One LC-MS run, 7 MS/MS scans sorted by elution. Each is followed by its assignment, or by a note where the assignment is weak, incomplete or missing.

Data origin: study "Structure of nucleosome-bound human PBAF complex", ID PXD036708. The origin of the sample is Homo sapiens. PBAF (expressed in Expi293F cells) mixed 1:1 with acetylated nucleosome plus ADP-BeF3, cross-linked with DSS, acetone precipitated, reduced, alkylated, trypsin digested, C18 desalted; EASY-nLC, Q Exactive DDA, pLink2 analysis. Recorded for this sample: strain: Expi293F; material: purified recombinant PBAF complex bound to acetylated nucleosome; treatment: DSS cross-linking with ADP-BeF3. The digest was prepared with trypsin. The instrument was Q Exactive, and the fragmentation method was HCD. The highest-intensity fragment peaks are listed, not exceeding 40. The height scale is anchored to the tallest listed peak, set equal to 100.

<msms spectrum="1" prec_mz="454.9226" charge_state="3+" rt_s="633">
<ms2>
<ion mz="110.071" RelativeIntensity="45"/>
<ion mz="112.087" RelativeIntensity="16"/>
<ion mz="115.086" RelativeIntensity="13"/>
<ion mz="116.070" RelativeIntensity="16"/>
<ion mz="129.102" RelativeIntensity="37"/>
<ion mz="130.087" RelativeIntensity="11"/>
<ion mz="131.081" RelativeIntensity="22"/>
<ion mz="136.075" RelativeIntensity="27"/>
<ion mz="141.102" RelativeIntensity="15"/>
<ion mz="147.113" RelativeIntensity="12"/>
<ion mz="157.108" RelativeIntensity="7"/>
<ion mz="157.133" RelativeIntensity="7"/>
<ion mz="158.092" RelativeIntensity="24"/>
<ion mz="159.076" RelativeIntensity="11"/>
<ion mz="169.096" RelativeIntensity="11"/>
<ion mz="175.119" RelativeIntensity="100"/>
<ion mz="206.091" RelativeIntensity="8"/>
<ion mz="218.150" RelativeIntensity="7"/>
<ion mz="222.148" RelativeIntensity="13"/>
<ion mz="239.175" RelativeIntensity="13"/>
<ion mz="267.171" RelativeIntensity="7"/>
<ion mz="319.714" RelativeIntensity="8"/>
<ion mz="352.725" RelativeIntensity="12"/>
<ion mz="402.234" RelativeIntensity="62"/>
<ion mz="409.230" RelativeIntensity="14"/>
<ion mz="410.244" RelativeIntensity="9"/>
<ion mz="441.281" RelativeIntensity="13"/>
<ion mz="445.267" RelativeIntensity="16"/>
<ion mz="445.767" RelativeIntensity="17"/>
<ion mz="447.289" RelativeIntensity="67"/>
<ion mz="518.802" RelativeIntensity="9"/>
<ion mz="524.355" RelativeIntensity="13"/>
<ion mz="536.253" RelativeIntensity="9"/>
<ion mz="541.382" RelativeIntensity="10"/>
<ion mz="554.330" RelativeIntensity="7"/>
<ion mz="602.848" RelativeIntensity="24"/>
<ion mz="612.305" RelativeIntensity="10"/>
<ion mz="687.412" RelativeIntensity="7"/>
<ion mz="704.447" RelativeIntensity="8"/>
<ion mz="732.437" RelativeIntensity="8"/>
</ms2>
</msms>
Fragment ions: y1 175.119, y3 409.230, y9(2+) 518.802, y11(2+) 602.848, y11(3+) 402.234, b2 159.076, y1-H2O 157.108, y1-NH3 158.092, a2 131.081, H immonium 110.071, R-NH3 immonium 112.087
Peptide: SAPATGGVK(+57.02)KPHR (20%) or SAPATGGVKK(+57.02)PHR (20%) or other (60%)

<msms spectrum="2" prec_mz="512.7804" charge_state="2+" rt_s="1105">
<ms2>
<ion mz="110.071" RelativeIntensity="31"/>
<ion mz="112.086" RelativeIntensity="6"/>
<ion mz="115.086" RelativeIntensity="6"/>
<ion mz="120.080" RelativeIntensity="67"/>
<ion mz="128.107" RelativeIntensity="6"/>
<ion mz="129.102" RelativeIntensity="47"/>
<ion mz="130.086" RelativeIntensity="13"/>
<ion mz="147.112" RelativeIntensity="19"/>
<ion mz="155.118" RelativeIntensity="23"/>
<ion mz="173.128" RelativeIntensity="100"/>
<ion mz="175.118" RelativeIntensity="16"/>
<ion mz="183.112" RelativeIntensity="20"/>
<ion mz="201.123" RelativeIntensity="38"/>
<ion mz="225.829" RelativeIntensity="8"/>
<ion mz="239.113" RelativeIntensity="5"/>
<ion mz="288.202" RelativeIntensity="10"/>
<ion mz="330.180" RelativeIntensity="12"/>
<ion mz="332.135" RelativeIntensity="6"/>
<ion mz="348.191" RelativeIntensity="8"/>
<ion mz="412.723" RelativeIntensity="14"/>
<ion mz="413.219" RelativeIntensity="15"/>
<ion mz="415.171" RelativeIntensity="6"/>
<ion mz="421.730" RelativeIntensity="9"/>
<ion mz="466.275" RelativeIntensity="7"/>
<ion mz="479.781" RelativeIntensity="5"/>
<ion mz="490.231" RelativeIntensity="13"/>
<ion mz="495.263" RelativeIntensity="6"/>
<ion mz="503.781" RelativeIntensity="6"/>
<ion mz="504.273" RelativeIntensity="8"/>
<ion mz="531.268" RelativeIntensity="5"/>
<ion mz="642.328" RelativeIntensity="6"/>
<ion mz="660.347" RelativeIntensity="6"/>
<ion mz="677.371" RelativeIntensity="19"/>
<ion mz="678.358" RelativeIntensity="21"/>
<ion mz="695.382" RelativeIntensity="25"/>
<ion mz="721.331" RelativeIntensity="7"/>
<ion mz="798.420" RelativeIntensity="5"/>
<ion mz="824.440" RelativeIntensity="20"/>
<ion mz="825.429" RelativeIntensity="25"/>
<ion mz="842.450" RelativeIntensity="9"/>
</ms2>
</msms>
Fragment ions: y1 147.112, y4 466.275, y6 677.371, y7 824.440, y7(2+) 412.723, b2 201.123, b3 348.191, y1-H2O 129.102, y1-NH3 130.086, y6-NH3 660.347, b2-H2O 183.112, b3-H2O 330.180, a2 173.128, internal-PNHT(-18.01)V 531.268, H immonium 110.071, F immonium 120.080
Peptide: TVFPNHT(-18.01)VK (35%) or other (65%)

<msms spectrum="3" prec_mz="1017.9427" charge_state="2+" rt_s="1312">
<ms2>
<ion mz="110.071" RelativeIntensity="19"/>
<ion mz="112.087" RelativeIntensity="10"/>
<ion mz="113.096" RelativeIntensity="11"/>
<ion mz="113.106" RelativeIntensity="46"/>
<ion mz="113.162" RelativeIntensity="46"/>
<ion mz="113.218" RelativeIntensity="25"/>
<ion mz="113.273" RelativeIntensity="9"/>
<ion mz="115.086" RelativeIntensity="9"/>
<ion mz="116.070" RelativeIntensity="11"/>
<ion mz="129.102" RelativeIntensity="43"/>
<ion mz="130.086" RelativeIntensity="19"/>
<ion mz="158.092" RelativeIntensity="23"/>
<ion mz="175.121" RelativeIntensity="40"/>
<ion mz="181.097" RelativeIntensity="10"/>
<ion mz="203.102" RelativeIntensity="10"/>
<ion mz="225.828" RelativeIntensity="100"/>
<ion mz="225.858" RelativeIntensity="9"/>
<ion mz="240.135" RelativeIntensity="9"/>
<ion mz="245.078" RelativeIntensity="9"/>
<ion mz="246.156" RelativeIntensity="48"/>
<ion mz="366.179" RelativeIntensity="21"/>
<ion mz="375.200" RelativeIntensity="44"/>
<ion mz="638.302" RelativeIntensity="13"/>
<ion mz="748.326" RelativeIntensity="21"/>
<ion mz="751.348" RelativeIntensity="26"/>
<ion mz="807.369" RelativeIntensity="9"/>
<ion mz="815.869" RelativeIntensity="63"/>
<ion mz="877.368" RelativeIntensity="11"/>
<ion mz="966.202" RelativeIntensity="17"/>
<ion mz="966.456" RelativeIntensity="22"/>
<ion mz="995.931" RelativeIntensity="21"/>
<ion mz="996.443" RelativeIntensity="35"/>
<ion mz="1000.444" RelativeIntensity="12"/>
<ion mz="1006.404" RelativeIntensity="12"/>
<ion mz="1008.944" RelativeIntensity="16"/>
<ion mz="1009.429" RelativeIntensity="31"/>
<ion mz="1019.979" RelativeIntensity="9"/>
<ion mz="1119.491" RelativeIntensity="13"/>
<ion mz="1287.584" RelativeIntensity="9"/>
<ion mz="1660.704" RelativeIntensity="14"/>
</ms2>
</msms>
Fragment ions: y1 175.121, y2 246.156, y3 375.200, y7 748.326, y8 877.368, y9 1006.404, y10 1119.491, y11(2+) 638.302, y13(2+) 751.348, y14(2+) 815.869, b2 203.102, b11 1287.584, b15 1660.704, y1-NH3 158.092, y14-NH3(2+) 807.369, prec-H2O(2+) 1008.944, prec-NH3(2+) 1009.429, internal-DE 245.078, R-NH3 immonium 112.087
Peptide: TTSDEPERIEESGNDEAR (99%)

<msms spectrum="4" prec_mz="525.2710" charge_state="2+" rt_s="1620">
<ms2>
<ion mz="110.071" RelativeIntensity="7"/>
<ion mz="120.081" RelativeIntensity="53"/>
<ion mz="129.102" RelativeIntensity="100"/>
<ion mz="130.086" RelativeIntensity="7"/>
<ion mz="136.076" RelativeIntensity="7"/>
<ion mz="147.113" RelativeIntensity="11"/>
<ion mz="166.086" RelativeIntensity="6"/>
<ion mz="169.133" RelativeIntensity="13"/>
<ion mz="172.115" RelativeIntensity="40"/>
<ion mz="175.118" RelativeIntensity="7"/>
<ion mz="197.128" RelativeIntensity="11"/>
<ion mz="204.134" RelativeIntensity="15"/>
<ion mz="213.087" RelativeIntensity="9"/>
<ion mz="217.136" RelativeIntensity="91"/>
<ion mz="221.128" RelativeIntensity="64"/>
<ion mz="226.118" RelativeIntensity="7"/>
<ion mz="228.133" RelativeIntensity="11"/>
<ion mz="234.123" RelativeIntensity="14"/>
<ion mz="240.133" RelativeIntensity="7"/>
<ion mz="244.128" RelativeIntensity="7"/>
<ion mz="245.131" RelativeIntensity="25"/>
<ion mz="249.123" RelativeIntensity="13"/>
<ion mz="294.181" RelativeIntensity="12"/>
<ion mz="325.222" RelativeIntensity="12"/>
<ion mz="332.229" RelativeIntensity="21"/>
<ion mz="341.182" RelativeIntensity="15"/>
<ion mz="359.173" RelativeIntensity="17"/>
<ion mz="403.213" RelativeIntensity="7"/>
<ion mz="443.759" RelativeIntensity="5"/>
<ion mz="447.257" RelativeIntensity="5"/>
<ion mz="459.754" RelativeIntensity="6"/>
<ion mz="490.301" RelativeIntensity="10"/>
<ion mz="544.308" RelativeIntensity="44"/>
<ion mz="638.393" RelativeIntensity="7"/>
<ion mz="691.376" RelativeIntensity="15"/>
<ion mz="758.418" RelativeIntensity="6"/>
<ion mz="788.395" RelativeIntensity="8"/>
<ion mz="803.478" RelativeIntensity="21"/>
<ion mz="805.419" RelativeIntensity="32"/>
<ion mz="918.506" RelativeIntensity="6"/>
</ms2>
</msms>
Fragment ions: y1 147.113, y2 204.134, y3 332.229, y4 447.257, y5 544.308, y6 691.376, y7 805.419, y7(2+) 403.213, y8 918.506, y8(2+) 459.754, b2 245.131, b3 359.173, y1-H2O 129.102, y1-NH3 130.086, y7-NH3 788.395, a2 217.136, internal-PD 213.087, internal-LN 228.133, internal-DK 244.128, internal-PDK 341.182, F immonium 120.081
Peptide: MLNFPDKGK (90%)

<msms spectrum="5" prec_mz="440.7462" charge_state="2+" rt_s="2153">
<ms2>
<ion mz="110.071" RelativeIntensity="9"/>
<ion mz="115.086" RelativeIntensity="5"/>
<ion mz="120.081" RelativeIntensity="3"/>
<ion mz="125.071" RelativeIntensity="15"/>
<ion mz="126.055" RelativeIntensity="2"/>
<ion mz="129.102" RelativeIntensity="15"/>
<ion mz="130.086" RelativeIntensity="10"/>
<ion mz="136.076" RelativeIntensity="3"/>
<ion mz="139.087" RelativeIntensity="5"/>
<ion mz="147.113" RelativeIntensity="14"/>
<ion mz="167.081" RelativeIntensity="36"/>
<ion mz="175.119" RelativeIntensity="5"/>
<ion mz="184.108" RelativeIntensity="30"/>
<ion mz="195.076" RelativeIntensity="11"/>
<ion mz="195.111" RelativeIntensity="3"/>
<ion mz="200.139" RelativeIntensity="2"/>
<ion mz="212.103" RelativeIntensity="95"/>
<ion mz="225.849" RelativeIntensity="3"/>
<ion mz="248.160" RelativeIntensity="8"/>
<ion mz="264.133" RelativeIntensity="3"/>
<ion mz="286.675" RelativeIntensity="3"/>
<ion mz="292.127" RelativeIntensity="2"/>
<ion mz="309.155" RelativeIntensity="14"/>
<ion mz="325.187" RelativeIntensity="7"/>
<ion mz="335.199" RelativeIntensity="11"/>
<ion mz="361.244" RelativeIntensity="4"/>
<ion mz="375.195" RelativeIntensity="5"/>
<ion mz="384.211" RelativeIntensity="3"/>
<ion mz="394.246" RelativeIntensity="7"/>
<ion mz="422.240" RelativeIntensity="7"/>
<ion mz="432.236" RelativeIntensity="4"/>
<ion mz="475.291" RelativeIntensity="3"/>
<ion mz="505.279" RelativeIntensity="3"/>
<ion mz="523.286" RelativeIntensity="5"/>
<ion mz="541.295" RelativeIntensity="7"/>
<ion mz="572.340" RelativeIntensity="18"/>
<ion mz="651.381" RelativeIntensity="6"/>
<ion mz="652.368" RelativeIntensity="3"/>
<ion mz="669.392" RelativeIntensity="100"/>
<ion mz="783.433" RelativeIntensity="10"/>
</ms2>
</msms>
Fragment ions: y1 147.113, y2 248.160, y3 361.244, y4 475.291, y5 572.340, y5(2+) 286.675, y6 669.392, y6(2+) 335.199, y7 783.433, b2 212.103, b3 309.155, y1-H2O 129.102, y1-NH3 130.086, y6-H2O 651.381, y6-NH3 652.368, b2-NH3 195.076, b3-NH3 292.127, a2 184.108, prec-NH3(2+) 432.236, internal-PP 195.111, internal-PNL 325.187, internal-PPNL 422.240, internal-PPNLT 523.286
Peptide: PNPPNLTK (99%)

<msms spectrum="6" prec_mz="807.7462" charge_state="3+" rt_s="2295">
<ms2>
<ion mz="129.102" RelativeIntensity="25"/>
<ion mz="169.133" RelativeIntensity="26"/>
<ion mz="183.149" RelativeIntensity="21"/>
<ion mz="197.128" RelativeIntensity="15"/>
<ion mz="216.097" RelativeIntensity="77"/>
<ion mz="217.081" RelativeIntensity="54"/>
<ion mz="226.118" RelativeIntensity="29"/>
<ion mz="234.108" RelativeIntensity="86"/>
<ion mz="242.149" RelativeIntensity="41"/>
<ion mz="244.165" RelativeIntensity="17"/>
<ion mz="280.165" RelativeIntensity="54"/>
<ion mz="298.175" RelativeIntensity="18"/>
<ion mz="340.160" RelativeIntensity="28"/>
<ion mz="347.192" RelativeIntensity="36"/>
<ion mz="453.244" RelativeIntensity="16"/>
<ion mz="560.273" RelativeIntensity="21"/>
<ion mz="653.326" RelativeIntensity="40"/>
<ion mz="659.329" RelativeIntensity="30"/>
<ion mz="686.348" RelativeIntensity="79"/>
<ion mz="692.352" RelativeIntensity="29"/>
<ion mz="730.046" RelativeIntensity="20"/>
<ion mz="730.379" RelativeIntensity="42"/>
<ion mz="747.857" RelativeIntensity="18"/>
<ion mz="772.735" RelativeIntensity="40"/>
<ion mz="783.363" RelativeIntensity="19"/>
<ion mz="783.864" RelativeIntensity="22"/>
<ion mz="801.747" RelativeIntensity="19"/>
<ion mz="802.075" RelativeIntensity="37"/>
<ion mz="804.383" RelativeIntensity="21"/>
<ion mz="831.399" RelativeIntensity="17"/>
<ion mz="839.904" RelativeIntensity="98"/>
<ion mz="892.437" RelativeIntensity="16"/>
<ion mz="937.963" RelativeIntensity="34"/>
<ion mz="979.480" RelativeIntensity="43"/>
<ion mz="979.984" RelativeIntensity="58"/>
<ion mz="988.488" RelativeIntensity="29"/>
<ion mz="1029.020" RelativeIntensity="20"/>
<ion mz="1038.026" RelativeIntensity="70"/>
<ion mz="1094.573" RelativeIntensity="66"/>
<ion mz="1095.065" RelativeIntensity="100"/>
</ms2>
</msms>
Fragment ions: y2 234.108, y3 347.192, b4 453.244, b14(2+) 804.383, b15(2+) 839.904, b17(2+) 937.963, b18(2+) 988.488, b19(2+) 1038.026, b20(2+) 1094.573, y2-H2O 216.097, y2-NH3 217.081, b18-H2O(2+) 979.480, b18-NH3(2+) 979.984, b19-H2O(2+) 1029.020, a2 183.149, prec-H2O(3+) 801.747, prec-NH3(3+) 802.075, internal-PV-CO 169.133, internal-PV 197.128, internal-PQ 226.118, internal-IQ 242.149, internal-PVT-H2O 280.165, internal-PVT 298.175, internal-PQN 340.160, b20(2+) iso1 1095.065
Peptide: IPQNPSPHTHQQQNAPVTVIQS (90%)

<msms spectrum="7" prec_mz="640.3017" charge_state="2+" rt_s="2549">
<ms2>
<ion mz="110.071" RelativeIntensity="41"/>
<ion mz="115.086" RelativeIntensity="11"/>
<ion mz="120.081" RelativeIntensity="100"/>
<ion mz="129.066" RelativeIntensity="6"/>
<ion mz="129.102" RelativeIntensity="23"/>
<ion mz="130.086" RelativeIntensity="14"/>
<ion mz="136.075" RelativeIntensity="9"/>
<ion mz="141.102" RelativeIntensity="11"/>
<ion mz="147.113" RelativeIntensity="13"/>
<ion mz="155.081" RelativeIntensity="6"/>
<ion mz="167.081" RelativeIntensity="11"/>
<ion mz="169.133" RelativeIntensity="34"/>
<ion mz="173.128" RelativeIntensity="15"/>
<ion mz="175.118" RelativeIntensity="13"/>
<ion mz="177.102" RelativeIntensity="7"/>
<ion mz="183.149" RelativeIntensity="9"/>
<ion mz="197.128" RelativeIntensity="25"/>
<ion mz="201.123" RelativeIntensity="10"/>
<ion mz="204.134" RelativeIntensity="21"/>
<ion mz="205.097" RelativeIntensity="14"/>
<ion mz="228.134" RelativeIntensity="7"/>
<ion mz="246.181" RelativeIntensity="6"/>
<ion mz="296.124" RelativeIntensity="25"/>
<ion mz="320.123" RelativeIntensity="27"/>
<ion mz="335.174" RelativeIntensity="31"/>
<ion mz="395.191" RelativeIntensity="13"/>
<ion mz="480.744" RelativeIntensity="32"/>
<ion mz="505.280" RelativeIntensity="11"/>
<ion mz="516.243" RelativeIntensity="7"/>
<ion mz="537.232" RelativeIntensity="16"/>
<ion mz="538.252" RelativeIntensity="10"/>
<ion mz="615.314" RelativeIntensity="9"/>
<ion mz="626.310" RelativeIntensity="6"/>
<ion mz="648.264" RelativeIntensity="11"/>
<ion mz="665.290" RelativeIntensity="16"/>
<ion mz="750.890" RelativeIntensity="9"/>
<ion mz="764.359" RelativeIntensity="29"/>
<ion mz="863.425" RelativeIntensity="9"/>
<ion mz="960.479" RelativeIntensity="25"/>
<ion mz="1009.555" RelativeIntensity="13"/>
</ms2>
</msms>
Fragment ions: y1 147.113, y2 335.174, y4 537.232, y5 665.290, y6 764.359, y7 863.425, y8 960.479, y8(2+) 480.744, y9(2+) 538.252, b2 205.097, b3 320.123, b5 516.243, b6 615.314, y1-H2O 129.102, y1-NH3 130.086, y5-NH3 648.264, a2 177.102, internal-PV-CO 169.133, internal-PV 197.128, internal-VQ 228.134, internal-PVVQSD 626.310, F immonium 120.081
Peptide: FGDPVVQSDM(+57.02)K (70%) or other (30%)